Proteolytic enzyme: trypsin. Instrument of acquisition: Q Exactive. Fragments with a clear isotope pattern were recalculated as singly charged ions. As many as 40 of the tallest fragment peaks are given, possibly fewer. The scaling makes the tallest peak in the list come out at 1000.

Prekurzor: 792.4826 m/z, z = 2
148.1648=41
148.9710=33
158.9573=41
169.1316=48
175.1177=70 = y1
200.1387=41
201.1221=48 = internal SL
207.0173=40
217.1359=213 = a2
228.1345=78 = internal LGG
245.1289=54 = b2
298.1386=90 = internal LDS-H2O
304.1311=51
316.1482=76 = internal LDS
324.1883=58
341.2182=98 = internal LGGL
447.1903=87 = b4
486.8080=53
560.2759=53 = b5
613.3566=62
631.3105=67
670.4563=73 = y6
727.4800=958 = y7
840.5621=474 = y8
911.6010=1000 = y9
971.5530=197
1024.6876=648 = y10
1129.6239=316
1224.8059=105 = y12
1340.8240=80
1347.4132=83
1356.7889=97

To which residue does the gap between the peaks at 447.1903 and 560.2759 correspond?
Observed 113.0856, residue mass 113.0841, matched to leucine or isoleucine (L/I).

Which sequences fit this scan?
MLDSLLALGGLVLLR
Chance of being right: 0.99